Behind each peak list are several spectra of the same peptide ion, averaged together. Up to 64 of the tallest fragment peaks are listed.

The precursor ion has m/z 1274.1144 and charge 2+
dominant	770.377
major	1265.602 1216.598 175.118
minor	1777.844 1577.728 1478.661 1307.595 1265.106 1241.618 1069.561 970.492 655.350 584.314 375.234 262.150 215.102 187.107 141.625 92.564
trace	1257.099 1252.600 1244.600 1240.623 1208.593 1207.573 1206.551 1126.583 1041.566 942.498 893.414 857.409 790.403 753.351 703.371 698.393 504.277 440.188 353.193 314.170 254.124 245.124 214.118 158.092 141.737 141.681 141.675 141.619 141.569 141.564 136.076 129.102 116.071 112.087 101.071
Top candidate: DVVNRADSIVGNTGQQCSAQEISR (confidence 0.99)
Modified residues: none
Monoisotopic mass: 2546.2143 Da
Residues the ladder does not order: N4-R5, G14-Q16, A19-Q20
Assignments:
  101.071 immonium Q
  112.087 immonium R-NH3
  158.092 y(1)-NH3
  175.118 y(1)
  187.107 a(2)
  214.118 VN internal
  215.102 b(2)
  245.124 y(2)-NH3
  262.150 y(2)
  314.170 b(3)
  375.234 y(3)
  504.277 y(4)
  584.314 b(5)
  655.350 b(6)
  703.371 y(6)
  753.351 b(7)-NH3
  770.377 b(7)
  790.403 y(7)
  857.409 b(8)
  893.414 y(8)
  942.498 a(9)
  970.492 b(9)
  1041.566 a(10)
  1069.561 b(10)
  1126.583 b(11)
  1206.551 y(11)
  1207.573 y(11) M+1
  1216.598 y(23)^2
  1240.623 b(12)
  1265.106 parent-H2O^2
  1265.602 parent-NH3^2
  1307.595 y(12)
  1478.661 y(14)
  1577.728 y(15)
  1777.844 y(17)

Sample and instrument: The origin of the sample is Escherichia coli. Fragmentation type: HCD.